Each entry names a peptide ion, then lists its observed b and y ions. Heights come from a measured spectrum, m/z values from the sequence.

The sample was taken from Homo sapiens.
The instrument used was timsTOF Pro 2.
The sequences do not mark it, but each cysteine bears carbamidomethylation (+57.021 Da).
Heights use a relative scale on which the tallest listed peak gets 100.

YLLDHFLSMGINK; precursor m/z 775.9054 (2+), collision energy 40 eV
mz=261.156, intensity=68, ion=y2;
mz=374.240, intensity=100, ion=y3;
mz=431.261, intensity=46, ion=y4;
mz=505.266, intensity=43, ion=b4;
mz=642.325, intensity=46, ion=b5;
mz=649.334, intensity=73, ion=y6;
mz=762.418, intensity=38, ion=y7;
mz=789.393, intensity=35, ion=b6;
mz=902.477, intensity=75, ion=b7;
mz=909.486, intensity=42, ion=y8;
mz=989.509, intensity=27, ion=b8;
mz=1046.545, intensity=30, ion=y9;
mz=1120.550, intensity=57, ion=b9;
mz=1161.572, intensity=38, ion=y10;
mz=1177.571, intensity=38, ion=b10;
mz=1274.656, intensity=35, ion=y11;
mz=1290.655, intensity=52, ion=b11

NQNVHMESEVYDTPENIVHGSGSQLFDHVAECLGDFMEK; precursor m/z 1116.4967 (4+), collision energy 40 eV
mz=456.220, intensity=27, ion=b4;
mz=535.222, intensity=86, ion=b9 2+;
mz=554.264, intensity=50, ion=y4;
mz=593.279, intensity=31, ion=b5;
mz=669.291, intensity=13, ion=y5;
mz=718.321, intensity=70, ion=y12 2+;
mz=723.801, intensity=12, ion=b12 2+;
mz=724.320, intensity=53, ion=b6;
mz=726.313, intensity=36, ion=y6;
mz=774.325, intensity=33, ion=b13 2+;
mz=775.834, intensity=49, ion=y13 2+;
mz=839.397, intensity=33, ion=y7;
mz=853.362, intensity=20, ion=b7;
mz=905.911, intensity=100, ion=y15 2+;
mz=940.394, intensity=31, ion=b8;
mz=1000.936, intensity=31, ion=b17 2+;
mz=1041.967, intensity=62, ion=y18 2+;
mz=1050.471, intensity=45, ion=b18 2+;
mz=1069.437, intensity=29, ion=b9;
mz=1085.483, intensity=47, ion=y19 2+;
mz=1113.993, intensity=27, ion=y20 2+;
mz=1119.000, intensity=76, ion=b19 2+;
mz=1168.505, intensity=35, ion=b10;
mz=1182.523, intensity=40, ion=y21 2+;
mz=1199.507, intensity=45, ion=y10;
mz=1263.053, intensity=51, ion=b23 2+;
mz=1298.576, intensity=8, ion=y11;
mz=1446.595, intensity=30, ion=b12;
mz=1514.672, intensity=42, ion=b27 2+;
mz=1547.643, intensity=8, ion=b13;
mz=1550.661, intensity=9, ion=y13

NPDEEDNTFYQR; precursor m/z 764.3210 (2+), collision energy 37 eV
mz=303.178, intensity=99, ion=y2;
mz=327.130, intensity=79, ion=b3;
mz=456.173, intensity=61, ion=b4;
mz=466.241, intensity=100, ion=y3;
mz=585.215, intensity=67, ion=b5;
mz=613.309, intensity=81, ion=y4;
mz=700.242, intensity=70, ion=b6;
mz=714.357, intensity=52, ion=y5;
mz=814.285, intensity=56, ion=b7;
mz=828.400, intensity=36, ion=y6;
mz=915.333, intensity=44, ion=b8;
mz=943.427, intensity=52, ion=y7;
mz=1072.469, intensity=32, ion=y8;
mz=1201.512, intensity=5, ion=y9;
mz=1316.539, intensity=53, ion=y10

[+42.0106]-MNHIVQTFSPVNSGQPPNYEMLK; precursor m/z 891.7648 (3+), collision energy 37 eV
mz=425.160, intensity=69, ion=b3;
mz=447.723, intensity=63, ion=y7 2+;
mz=496.250, intensity=44, ion=y8 2+;
mz=520.280, intensity=56, ion=y4;
mz=538.244, intensity=26, ion=b4;
mz=599.290, intensity=78, ion=b10 2+;
mz=637.313, intensity=69, ion=b5;
mz=648.824, intensity=100, ion=b11 2+;
mz=683.343, intensity=95, ion=y5;
mz=749.361, intensity=53, ion=b13 2+;
mz=765.371, intensity=46, ion=b6;
mz=777.872, intensity=98, ion=b14 2+;
mz=787.388, intensity=68, ion=y14 2+;
mz=830.904, intensity=62, ion=y15 2+;
mz=866.419, intensity=50, ion=b7;
mz=894.439, intensity=60, ion=y7;
mz=938.954, intensity=13, ion=b17 2+;
mz=954.962, intensity=83, ion=y17 2+;
mz=991.492, intensity=70, ion=y8;
mz=1013.487, intensity=61, ion=b8;
mz=1100.519, intensity=22, ion=b9;
mz=1119.550, intensity=41, ion=y9;
mz=1263.604, intensity=62, ion=y11;
mz=1296.641, intensity=54, ion=b11;
mz=1377.647, intensity=31, ion=y12;
mz=1497.715, intensity=57, ion=b13

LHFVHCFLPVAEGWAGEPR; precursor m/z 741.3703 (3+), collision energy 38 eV
mz=398.219, intensity=51, ion=b3;
mz=458.236, intensity=62, ion=y4;
mz=471.226, intensity=31, ion=b7 2+;
mz=497.287, intensity=54, ion=b4;
mz=527.768, intensity=49, ion=b8 2+;
mz=529.273, intensity=37, ion=y5;
mz=576.295, intensity=100, ion=b9 2+;
mz=584.791, intensity=63, ion=y11 2+;
mz=634.346, intensity=38, ion=b5;
mz=715.352, intensity=48, ion=y6;
mz=772.374, intensity=43, ion=y7;
mz=794.377, intensity=24, ion=b6;
mz=901.416, intensity=74, ion=y8;
mz=941.445, intensity=54, ion=b7;
mz=972.453, intensity=95, ion=y9;
mz=1054.529, intensity=61, ion=b8;
mz=1071.522, intensity=15, ion=y10;
mz=1168.575, intensity=71, ion=y11

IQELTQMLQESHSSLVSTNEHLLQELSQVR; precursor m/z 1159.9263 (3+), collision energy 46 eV
mz=484.277, intensity=51, ion=b4;
mz=713.383, intensity=90, ion=b6;
mz=731.405, intensity=62, ion=y6;
mz=783.915, intensity=66, ion=y13 2+;
mz=859.463, intensity=80, ion=y7;
mz=876.966, intensity=51, ion=y15 2+;
mz=912.962, intensity=93, ion=b16 2+;
mz=957.507, intensity=58, ion=b8;
mz=972.547, intensity=100, ion=y8;
mz=1085.631, intensity=90, ion=y9;
mz=1132.585, intensity=68, ion=y20 2+;
mz=1197.106, intensity=76, ion=y21 2+;
mz=1214.609, intensity=55, ion=b10;
mz=1222.690, intensity=58, ion=y10